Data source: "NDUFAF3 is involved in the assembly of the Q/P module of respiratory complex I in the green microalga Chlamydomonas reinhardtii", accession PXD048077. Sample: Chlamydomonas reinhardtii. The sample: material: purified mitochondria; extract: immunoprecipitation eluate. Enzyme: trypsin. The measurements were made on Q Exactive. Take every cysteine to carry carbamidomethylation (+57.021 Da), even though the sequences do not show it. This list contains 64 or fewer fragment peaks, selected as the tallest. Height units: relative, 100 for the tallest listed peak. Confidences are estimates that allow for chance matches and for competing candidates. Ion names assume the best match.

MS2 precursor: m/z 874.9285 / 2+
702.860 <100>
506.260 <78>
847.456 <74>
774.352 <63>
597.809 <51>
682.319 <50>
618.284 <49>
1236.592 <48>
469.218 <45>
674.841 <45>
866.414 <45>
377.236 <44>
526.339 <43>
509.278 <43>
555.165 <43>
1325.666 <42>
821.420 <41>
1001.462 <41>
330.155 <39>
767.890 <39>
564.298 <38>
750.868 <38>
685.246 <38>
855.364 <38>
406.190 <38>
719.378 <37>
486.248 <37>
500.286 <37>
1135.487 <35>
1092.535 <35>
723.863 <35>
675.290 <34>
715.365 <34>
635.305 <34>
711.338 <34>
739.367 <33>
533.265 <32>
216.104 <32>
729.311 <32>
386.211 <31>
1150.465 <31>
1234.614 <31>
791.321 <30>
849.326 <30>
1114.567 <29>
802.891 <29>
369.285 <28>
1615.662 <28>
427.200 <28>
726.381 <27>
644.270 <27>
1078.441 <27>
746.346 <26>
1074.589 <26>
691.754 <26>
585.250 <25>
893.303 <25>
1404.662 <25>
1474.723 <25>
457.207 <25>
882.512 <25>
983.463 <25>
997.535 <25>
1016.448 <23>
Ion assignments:
- 506.26: y6
- 847.46: y9
- 774.35: b8
- 682.32: y13 2+
- 618.28: y7-NH3
- 866.41: p-NH3 2+
- 1001.46: b10
- 675.29: b7
- 635.31: y7
- 216.10: b3
- 386.21: b5
- 1234.61: y12
- 1114.57: b11
- 1074.59: y11
- 983.46: b10-H2O
Peptide: GASVAECVQVIESAGGSK (very likely, 90%)
Formula: C71H121N21O28S | Error: +0.8 ppm | Intensity explained: 27% | Backbone bonds with an ion: 9 of 17 | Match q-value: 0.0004